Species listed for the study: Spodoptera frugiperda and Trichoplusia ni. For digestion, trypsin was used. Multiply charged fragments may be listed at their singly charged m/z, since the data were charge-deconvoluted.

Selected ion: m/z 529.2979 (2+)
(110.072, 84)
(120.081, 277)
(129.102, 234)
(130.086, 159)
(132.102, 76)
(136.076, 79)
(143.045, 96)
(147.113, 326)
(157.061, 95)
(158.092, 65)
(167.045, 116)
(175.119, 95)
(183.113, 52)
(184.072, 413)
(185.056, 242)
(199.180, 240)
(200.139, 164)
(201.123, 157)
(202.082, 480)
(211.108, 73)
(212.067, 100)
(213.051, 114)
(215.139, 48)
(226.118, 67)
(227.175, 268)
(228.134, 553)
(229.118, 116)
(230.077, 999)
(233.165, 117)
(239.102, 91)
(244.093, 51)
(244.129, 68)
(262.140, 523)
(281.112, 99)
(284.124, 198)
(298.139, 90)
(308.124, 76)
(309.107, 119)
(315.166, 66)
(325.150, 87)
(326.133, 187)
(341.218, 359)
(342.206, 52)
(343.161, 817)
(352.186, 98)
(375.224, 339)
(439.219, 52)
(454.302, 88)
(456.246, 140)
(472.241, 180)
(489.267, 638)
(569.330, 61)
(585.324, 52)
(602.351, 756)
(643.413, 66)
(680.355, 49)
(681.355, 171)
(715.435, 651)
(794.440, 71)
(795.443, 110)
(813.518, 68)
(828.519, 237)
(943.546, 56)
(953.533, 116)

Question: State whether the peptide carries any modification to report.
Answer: No, nothing to report.

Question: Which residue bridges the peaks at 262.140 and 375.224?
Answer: Gap of 113.084 observed, consistent with residue mass 113.084 for leucine or isoleucine (L/I).

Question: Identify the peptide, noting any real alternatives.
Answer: NDLLINLDK (high, 99%)

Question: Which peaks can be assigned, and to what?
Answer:
- y1-H2O, 129.102
- y1-NH3, 130.086
- y1, 147.113
- int. LL-CO, 199.180
- int. IN-CO, 200.139
- int. DL-CO, 201.123
- a2, 202.082
- b2-H2O, 212.067
- b2-NH3, 213.051
- int. LL, 227.175
- int. IN, 228.134
- int. DL, 229.118
- b2, 230.077
- y2-H2O, 244.129
- y2, 262.140
- a3, 315.166
- b3-H2O, 325.150
- b3-NH3, 326.133
- int. LIN, 341.218
- b3, 343.161
- y3, 375.224
- b4-NH3, 439.219
- int. LLIN, 454.302
- b4, 456.246
- y4-NH3, 472.241
- y4, 489.267
- b5, 569.330
- y5-NH3, 585.324
- y5, 602.351
- y6, 715.435
- y7, 828.519
- y8, 943.546

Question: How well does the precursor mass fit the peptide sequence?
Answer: Calculation gives m/z 529.2980, hence an error of -0.3 ppm.

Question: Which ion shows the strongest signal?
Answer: m/z 230.077 is due to b2, that is, the first 2 residues (ND), charge 1+.